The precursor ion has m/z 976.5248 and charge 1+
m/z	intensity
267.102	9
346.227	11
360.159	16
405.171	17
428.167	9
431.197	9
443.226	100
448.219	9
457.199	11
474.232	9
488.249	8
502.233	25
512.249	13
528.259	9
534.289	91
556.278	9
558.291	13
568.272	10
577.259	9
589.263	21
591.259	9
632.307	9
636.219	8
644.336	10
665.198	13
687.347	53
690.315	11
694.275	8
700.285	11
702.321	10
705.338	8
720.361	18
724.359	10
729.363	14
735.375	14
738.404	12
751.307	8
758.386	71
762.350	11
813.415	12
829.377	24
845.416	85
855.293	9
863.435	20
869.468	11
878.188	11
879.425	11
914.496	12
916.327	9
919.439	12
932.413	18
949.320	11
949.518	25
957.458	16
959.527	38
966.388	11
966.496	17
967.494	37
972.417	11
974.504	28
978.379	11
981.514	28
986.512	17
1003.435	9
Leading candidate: KQADPFASL [confident]
Mods: none | Elemental formula: C44H69N11O14 | Backbone bonds with an ion: 5 of 8 | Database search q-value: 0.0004 | Organism: Homo sapiens | Observed mass: 975.518 Da | Residues whose order the peaks leave open: K1-Q2, A3-D4, P5-F6
Fragment matches: b4 = 443.226; y5 = 534.289; b8 = 845.416; b7 = 758.386; b6 = 687.347; y7 = 720.361; int. DPF = 360.159; int. ADPF = 431.197

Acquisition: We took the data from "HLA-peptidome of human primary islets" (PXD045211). Biological source: Homo sapiens. Experimental condition: material: pancreatic islets; clinical group: non-diabetic donor; treatment: none (untreated); extract: HLA class I-bound peptides (W6/32 immunoprecipitation). Data were acquired on peptides that had not been treated with a protease. These spectra were measured on timsTOF SCP.